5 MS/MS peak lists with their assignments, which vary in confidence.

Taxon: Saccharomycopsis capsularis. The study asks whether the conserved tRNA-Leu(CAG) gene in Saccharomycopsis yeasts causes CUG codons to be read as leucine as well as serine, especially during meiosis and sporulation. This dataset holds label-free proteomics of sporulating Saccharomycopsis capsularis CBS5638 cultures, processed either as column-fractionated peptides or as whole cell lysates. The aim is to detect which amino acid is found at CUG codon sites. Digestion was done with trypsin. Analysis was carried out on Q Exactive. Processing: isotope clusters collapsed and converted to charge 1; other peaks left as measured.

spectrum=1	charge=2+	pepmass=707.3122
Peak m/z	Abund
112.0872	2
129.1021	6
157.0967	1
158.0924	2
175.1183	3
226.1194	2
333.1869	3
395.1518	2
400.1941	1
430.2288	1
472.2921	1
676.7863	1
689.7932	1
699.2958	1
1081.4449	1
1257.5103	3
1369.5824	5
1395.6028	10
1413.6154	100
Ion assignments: 1413.6154: precursor, 129.1021: a_2, 175.1183: y_1, 333.1869: y_3, 226.1194: b_3-H2O, 158.0924: y_1-NH3, 112.0872: imm. R-NH3, 395.1518: b_4, 157.0967: b_2, 1081.4449: b_10
Rank 1: GVSEESNLNETGR with a sodium ion in place of a proton (+21.982 Da); the site is not settled
P(correct): 40%

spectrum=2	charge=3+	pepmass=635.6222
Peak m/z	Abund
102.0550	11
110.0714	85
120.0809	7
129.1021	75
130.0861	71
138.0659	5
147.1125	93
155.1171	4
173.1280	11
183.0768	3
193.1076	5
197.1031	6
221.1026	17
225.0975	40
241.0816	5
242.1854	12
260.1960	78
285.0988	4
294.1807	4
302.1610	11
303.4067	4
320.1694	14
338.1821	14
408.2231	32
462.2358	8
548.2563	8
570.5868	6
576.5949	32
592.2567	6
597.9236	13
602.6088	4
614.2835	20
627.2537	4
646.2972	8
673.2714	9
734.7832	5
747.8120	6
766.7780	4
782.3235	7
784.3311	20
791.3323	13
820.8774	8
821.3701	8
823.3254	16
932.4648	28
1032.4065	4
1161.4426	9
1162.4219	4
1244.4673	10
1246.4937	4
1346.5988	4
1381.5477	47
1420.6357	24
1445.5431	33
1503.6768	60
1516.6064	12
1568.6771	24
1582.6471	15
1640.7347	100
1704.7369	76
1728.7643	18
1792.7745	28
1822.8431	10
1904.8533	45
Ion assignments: -
Rank 1: no confident match

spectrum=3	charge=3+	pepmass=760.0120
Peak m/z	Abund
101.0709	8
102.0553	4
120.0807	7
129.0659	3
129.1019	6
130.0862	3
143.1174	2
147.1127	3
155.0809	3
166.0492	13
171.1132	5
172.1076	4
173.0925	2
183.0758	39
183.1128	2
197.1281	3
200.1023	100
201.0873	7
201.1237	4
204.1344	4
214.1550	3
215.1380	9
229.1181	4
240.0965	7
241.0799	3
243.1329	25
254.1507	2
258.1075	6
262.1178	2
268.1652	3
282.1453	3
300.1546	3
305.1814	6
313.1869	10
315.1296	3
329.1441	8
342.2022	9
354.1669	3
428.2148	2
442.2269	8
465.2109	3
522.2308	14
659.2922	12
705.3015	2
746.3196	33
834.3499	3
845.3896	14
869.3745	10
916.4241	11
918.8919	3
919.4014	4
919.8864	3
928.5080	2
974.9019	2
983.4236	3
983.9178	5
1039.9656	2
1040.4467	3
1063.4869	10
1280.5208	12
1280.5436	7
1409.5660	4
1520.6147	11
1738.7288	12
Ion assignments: 200.1023: b_2, 183.0758: b_2-NH3, 746.3196: y_7, 243.1329: int. IQ[Deamidated], 522.2308: y_5, 845.3896: y_8, 659.2922: y_6, 1520.6147: y_14-NH3, 916.4241: y_9, 869.3745: y_16^2, 313.1869: b_3, 1063.4869: y_10, 342.2022: int. IQ[Deamidated]V, 215.1380: int. IQ[Deamidated]-CO, 101.0709: imm. Q, 329.1441: int. AEQ, 442.2269: b_4, 120.0807: imm. F, 1280.5436: y_12, 201.0873: int. AE, 240.0965: int. EQ-H2O, 129.1019: y_1-H2O, 305.1814: y_3, 258.1075: int. EQ, 983.9178: y_18^2 iso1, 171.1132: int. VA, 204.1344: y_2, 102.0553: imm. E, 229.1181: int. Q[Deamidated]V, 201.1237: int. Q[Deamidated]V-CO, 1409.5660: y_13, 919.4014: y_17^2 iso1, 172.1076: a_2, 315.1296: int. QEG, 147.1127: y_1, 983.4236: y_18^2, 918.8919: y_17^2, 465.2109: y_4, 130.0862: y_1-NH3, 300.1546: int. Q[Deamidated]VA, 428.2148: int. VAEQ, 1039.9656: y_19^2, 974.9019: y_18-NH3^2, 173.0925: int. AE-CO, 143.1174: int. VA-CO, 705.3015: y_13^2
Rank 1: AQIQ[Deamidated]VAEQEGC[Carbamidomethyl]FAVSHGC[Carbamidomethyl]TGK
P(correct): 98%
PTMs: deamidation on Q4, carbamidomethylation on C11 and carbamidomethylation on C18; Molecular formula: C94H148N28O34S2; Matched intensity: 85%

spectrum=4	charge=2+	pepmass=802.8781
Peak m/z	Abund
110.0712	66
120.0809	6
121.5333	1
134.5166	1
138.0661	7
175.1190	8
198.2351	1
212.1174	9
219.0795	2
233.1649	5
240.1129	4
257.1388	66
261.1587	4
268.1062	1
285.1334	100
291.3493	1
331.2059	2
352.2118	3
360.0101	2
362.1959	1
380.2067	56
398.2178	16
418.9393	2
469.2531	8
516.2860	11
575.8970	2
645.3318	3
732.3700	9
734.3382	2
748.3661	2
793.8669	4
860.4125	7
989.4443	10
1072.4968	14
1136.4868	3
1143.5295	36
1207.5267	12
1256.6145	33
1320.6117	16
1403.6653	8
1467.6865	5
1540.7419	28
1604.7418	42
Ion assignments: -
Rank 1: no confident match

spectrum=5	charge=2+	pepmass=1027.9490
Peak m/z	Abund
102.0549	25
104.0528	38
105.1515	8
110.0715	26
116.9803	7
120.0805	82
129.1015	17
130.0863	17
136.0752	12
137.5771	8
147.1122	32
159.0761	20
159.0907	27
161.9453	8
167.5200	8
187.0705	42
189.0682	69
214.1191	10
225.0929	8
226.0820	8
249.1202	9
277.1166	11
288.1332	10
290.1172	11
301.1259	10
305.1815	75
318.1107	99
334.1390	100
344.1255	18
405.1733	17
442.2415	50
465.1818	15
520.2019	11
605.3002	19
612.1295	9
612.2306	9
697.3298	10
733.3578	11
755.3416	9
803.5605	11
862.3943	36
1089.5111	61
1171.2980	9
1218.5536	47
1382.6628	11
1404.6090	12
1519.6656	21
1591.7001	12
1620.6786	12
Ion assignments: 334.1390: int. GQ[Deamidated]F, 318.1107: b_3, 120.0805: imm. F, 305.1815: y_3, 189.0682: b_2, 1089.5111: y_9, 442.2415: y_4, 1218.5536: y_10, 187.0705: int. GQ[Deamidated], 104.0528: imm. M, 862.3943: y_7, 147.1122: y_1, 159.0907: imm. W, 110.0715: imm. H, 102.0549: imm. E, 1519.6656: y_12, 159.0761: int. SA, 605.3002: y_5, 130.0863: y_1-NH3, 405.1733: int. GQ[Deamidated]FA, 129.1015: y_1-H2O, 465.1818: b_4, 136.0752: imm. Y, 290.1172: a_3, 733.3578: y_6, 277.1166: int. Q[Deamidated]F, 301.1259: int. YH, 249.1202: int. Q[Deamidated]F-CO
Rank 1: MGQ[Deamidated]FADWENLEQYHSAK
P(correct): 90%
PTMs: deamidation on Q3; Molecular formula: C91H127N23O30S; Matched intensity: 83%